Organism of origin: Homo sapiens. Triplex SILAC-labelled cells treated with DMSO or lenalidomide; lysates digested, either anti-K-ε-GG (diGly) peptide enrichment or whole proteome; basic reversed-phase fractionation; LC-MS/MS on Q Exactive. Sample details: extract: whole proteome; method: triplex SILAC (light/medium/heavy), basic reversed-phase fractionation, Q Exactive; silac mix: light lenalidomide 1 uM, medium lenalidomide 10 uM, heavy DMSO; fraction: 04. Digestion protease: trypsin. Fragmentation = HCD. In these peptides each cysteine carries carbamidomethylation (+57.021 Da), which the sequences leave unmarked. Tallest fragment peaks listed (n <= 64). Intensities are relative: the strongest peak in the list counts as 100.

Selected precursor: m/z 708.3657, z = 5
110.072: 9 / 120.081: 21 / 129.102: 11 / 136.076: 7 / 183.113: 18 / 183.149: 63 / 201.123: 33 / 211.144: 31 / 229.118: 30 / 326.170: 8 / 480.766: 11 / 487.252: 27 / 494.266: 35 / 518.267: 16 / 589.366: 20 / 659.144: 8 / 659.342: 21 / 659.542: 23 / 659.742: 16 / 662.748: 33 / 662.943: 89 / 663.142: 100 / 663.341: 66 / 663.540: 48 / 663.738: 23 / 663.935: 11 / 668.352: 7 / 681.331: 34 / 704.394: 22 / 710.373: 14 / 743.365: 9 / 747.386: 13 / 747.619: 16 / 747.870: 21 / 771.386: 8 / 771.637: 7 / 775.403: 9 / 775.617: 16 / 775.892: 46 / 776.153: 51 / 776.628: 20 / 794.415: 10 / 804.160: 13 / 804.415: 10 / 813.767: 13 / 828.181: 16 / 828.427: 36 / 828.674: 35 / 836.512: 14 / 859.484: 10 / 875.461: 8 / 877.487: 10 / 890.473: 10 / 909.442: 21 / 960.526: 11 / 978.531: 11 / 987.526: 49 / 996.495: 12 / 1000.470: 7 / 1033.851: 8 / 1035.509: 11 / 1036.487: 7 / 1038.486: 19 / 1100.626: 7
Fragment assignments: 589.37 (y5); 704.39 (y6); 890.47 (y7); 987.53 (y8); 494.27 (y8^2); 1033.85 (y25^3); 229.12 (b2); 326.17 (b3); 201.12 (a2); 110.07 (Imm-H)
Sequence: LDPILCDCILEKNEQHTVMKLPWDSLLTR, probability 90%
Theoretical neutral mass: 3536.7830 Da | Error: +2.6 ppm | Share of listed intensity explained: 16% | Species: Homo sapiens | Order not shown by the fragments: L1-D2, L5-L21, S25-R29